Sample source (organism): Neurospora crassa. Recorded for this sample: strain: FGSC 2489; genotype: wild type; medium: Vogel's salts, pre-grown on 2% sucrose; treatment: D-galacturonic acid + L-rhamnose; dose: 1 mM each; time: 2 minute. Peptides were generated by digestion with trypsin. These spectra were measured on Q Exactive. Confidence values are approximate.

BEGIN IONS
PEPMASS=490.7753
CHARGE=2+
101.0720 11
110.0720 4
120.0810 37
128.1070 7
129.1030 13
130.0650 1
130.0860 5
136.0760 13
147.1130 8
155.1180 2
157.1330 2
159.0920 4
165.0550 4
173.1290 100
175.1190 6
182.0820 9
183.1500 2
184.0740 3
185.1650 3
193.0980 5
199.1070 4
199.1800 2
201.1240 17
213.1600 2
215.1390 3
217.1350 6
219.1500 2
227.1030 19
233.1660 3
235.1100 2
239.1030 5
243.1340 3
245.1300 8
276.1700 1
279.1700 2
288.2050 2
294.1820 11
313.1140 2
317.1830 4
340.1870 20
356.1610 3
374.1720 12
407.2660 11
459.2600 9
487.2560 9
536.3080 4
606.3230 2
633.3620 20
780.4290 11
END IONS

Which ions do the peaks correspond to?
* 147.1130 = y1
* 294.1820 = y2
* 407.2660 = y3
* 536.3080 = y4
* 633.3620 = y5
* 317.1830 = y5²⁺
* 780.4290 = y6
* 201.1240 = b2
* 129.1030 = y1-H2O
* 130.0860 = y1-NH3
* 276.1700 = y2-H2O
* 173.1290 = a2
* 199.1070 = internal PE-CO
* 215.1390 = internal EL-CO
* 217.1350 = internal FP-CO
* 227.1030 = internal PE
* 243.1340 = internal EL
* 245.1300 = internal FP
* 340.1870 = internal PEL
* 356.1610 = internal FPE-H2O
* 374.1720 = internal FPE
* 487.2560 = internal FPEL
* 120.0810 = F immonium

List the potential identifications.
TVFPELFK
Conf.: near certain, 99%
Other candidates: none in contention

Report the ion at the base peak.
mz=173.1290; ion=a2; description=the first 2 residues (TV), charge 1+, minus CO